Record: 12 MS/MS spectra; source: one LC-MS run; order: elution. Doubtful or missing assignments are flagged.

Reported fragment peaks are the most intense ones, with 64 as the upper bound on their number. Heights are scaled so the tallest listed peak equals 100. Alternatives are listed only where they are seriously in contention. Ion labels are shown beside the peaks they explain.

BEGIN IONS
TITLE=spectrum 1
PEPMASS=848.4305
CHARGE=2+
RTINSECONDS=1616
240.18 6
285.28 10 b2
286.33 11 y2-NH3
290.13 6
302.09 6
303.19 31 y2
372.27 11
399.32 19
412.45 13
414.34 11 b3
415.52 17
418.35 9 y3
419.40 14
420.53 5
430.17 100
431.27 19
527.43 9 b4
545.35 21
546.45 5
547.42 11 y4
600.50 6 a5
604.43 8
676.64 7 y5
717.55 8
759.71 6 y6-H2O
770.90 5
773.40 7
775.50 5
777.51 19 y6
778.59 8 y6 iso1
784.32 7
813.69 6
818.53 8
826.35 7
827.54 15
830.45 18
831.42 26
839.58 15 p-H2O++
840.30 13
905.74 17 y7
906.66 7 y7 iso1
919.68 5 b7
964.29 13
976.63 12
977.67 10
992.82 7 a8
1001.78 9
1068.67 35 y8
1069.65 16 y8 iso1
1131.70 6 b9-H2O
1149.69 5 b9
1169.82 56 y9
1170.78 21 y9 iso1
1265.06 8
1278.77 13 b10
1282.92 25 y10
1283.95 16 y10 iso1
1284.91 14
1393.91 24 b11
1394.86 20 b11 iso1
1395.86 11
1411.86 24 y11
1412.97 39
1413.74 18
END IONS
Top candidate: (carb)-IKELTYQTEEDRK (likely, 70%); else IK(carb)ELTYQTEEDRK (long shot, 15%)
The peaks do not settle the modification site.
Taxon: Mus musculus

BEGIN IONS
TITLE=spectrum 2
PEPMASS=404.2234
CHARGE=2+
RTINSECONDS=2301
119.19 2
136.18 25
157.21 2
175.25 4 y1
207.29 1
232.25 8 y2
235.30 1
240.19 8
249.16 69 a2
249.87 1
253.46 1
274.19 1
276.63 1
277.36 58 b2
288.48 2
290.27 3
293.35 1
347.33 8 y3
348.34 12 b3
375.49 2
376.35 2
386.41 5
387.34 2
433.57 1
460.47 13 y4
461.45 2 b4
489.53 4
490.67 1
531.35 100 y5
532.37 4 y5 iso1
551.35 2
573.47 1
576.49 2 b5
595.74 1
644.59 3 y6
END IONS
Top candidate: YLALN(deam)GR (near certain, 99%)
Precursor mass error: +4.4 ppm | Taxon: Mus musculus

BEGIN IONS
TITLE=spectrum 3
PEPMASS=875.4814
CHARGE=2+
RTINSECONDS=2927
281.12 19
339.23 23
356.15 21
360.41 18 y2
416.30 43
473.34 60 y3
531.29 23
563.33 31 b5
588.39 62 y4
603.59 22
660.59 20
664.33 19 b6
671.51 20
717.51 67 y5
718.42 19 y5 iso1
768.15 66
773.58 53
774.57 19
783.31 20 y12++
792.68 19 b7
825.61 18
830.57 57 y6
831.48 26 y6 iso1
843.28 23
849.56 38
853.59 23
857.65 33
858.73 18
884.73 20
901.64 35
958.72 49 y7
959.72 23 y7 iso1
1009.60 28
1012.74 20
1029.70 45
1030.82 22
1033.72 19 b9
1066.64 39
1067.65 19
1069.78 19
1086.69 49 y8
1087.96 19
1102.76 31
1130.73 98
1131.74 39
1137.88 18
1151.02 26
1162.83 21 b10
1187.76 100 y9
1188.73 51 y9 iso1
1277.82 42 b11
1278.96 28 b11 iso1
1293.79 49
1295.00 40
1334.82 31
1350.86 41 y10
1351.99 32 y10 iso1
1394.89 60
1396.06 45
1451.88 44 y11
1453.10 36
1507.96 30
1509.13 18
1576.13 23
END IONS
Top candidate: GKLTYTQQLEDLK(cam)R (likely, 65%); else GKLTYTQQLED(cam)LKR (long shot, 5%)
The peaks do not settle the modification site.

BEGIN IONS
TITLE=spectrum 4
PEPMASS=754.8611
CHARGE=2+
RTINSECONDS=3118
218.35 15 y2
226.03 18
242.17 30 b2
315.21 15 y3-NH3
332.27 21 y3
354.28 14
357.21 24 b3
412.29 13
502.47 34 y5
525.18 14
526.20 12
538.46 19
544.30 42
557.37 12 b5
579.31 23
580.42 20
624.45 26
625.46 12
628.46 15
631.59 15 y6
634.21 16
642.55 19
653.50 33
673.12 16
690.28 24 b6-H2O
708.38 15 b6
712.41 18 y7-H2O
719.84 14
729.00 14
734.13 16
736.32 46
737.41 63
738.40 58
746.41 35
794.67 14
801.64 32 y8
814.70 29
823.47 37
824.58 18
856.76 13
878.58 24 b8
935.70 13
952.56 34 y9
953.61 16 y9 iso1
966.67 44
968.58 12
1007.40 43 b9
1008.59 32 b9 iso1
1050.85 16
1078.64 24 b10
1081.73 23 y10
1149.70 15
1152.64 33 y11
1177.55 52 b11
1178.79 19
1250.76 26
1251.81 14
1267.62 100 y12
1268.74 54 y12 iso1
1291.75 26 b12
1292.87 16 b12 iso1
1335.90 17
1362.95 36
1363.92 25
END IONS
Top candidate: LQDAEEAVEAVNAK + a sodium ion in place of a proton (+21.982 Da) (site open) (very likely, 90%)

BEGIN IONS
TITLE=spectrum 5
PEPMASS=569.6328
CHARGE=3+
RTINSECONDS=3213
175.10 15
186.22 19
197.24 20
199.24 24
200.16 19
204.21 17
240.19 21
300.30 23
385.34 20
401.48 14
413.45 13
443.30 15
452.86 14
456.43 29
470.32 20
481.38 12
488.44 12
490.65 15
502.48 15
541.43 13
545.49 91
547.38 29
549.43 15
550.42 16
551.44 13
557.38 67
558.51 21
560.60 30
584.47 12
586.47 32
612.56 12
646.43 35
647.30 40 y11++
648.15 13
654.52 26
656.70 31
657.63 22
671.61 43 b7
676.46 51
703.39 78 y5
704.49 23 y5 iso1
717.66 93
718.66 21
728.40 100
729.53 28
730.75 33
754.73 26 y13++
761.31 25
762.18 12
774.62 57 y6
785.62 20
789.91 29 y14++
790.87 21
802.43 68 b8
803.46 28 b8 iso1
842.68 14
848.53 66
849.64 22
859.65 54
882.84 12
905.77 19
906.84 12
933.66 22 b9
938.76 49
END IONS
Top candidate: KAITDAAMMAEELK(cam)K (long shot, 25%); else KAITD(cam)AAMMAEELKK (long shot, 20%); else KAITDAAMMAEE(cam)LKK (long shot, 10%); else KAITDAAMMAEELKK(cam) (long shot, 5%)
The peaks do not settle the modification site.

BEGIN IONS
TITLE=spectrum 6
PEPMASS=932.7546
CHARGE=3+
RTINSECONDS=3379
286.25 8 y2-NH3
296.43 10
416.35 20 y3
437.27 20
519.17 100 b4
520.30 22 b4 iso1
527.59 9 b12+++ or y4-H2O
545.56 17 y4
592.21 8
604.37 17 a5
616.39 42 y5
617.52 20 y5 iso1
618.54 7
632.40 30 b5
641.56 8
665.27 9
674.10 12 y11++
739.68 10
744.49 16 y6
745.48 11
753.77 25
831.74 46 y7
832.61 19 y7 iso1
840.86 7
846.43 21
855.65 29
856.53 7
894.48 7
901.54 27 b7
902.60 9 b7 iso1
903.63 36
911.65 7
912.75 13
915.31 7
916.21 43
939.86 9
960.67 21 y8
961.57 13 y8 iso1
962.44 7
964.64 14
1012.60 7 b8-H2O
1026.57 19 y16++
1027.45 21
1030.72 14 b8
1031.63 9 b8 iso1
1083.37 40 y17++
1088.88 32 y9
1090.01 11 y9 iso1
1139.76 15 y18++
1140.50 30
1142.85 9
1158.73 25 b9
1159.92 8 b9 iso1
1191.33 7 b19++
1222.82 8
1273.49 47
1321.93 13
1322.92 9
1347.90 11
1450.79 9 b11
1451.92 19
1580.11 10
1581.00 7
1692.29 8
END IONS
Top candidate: HDC(triox)DLLREQYEEEQESKAELQR (very likely, 85%)
Precursor mass error: +4.1 ppm | Taxon: Mus musculus

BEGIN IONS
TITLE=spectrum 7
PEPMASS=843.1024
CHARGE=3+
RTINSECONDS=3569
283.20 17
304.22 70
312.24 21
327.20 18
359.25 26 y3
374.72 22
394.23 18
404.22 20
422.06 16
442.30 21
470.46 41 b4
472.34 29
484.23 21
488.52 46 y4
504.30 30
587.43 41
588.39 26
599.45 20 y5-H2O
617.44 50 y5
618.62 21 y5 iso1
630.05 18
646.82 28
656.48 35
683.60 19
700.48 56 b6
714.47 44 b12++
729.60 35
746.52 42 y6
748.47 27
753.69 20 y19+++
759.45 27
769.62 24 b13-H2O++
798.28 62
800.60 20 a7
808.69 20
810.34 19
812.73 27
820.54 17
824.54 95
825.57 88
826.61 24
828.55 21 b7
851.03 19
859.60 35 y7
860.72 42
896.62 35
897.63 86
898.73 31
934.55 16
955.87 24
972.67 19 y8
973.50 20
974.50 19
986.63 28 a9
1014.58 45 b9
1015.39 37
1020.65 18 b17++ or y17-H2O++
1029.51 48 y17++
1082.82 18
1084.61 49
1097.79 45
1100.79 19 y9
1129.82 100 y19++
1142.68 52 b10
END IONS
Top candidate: LRAETEQGEQQR(cit)QLLEEELAR (toss-up, 55%); else LRAETEQGEQQ(deam)RQLLEEELAR (long shot, 15%); else LRAETEQGEQ(deam)QRQLLEEELAR (long shot, 10%); else LRAETEQ(deam)GEQQRQLLEEELAR (long shot, 5%)
The peaks do not settle the modification site.
Taxon: Mus musculus

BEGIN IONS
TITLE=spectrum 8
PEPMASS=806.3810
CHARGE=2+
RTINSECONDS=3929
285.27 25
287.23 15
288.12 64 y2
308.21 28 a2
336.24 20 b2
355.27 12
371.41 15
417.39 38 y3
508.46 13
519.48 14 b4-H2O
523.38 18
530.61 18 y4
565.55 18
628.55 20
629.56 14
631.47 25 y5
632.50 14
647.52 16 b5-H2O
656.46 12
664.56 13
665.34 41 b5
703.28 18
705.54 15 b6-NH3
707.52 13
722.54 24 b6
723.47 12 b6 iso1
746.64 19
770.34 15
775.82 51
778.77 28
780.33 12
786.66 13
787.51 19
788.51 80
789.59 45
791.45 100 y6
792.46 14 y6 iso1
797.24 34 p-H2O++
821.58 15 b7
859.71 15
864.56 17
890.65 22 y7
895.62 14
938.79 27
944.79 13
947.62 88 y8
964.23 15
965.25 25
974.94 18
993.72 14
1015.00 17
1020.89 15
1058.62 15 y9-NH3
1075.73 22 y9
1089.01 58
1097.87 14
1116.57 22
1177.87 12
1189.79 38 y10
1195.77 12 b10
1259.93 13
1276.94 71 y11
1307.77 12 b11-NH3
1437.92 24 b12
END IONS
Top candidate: (cam)-MFSNQGVC(cam)TLEIR (long shot, 30%); else M(cam)FSNQGVC(cam)TLEIR (long shot, 5%)
The peaks do not settle the modification site.

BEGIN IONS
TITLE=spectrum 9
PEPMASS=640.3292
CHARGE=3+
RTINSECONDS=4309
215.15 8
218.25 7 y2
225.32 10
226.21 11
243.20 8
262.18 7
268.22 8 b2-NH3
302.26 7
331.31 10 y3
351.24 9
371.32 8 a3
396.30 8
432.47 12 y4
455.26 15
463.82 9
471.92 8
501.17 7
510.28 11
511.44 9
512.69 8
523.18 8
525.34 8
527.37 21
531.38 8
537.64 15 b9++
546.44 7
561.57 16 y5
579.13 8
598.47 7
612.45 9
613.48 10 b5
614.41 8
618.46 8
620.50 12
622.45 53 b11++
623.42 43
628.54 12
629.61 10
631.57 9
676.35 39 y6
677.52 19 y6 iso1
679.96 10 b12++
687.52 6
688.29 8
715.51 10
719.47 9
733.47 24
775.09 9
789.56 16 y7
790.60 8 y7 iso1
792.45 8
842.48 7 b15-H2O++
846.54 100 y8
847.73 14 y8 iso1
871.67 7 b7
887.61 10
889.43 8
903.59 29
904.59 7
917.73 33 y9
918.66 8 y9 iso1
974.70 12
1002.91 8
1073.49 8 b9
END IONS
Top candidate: (cam)-VKNLTEEMAGLDETIAK (long shot, 35%); else VK(cam)NLTEEMAGLDETIAK (long shot, 25%); else VKNLTE(cam)EMAGLDETIAK (long shot, 5%); else VKNLTEE(cam)MAGLDETIAK (long shot, 5%)
The peaks do not settle the modification site.

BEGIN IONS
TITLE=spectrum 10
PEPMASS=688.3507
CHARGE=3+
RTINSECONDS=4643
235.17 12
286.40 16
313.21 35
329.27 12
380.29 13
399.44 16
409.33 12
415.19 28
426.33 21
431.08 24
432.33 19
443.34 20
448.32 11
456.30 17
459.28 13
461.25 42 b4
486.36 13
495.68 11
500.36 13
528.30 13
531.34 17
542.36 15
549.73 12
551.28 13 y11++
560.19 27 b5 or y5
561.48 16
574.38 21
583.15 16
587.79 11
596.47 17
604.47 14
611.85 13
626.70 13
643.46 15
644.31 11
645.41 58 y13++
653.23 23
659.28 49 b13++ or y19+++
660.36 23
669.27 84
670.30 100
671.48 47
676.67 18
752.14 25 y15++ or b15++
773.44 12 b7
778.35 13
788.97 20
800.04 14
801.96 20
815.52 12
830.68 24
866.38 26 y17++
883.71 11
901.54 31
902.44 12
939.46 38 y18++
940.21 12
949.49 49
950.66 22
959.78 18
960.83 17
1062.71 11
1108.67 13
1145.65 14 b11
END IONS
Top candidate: SPFEVNVGMALGDANKVSAR via the M+1 peak (very likely, 95%)
Taxon: Mus musculus

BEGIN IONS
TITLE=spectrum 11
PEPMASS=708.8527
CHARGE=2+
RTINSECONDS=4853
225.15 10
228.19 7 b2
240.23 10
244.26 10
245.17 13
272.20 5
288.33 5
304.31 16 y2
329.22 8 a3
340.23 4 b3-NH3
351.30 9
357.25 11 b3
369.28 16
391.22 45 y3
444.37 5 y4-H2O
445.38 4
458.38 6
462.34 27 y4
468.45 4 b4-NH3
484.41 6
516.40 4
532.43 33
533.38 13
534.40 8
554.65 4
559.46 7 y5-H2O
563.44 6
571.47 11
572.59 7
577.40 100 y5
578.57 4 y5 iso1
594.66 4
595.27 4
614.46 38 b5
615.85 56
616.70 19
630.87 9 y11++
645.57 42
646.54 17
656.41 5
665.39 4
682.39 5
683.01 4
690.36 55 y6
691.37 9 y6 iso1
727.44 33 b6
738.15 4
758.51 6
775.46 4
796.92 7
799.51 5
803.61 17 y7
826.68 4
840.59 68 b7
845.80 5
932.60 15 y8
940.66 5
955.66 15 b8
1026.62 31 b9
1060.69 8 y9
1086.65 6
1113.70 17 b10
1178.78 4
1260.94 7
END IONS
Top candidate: (carb)-IAEQELLDASER (very likely, 90%)
Precursor mass error: +1.1 ppm

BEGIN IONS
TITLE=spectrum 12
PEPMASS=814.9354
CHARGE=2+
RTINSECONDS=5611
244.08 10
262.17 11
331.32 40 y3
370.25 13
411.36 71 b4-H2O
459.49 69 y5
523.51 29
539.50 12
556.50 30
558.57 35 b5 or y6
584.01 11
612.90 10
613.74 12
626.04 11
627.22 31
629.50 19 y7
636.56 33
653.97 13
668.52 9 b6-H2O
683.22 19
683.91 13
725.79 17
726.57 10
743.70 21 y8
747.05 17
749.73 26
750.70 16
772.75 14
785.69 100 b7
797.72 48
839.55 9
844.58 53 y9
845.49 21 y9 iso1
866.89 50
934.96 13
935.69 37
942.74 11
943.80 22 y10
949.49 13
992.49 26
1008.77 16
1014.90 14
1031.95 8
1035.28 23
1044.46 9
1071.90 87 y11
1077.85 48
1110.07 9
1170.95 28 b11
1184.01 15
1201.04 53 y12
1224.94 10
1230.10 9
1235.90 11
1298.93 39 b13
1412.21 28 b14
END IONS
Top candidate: (carb)-GQTVEQVTNAVGALAK (likely, 70%)

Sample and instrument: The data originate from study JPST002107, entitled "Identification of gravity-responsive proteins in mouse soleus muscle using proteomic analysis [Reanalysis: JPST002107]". organism=Mus musculus. Proteomic study of mouse soleus muscle under altered gravity (spaceflight, hypergravity and hindlimb unloading) to find gravity-responsive proteins linked to muscle and bone loss. Muscles from male C57BL/6J mice were analysed against matched controls, and soluble and insoluble protein fractions appear to have been measured separately. Proteins were proteolysed with trypsin. Peptides were fragmented with CID and the spectra were recorded on LTQ Orbitrap Elite. Expect fragment mass errors of up to 0.5 m/z.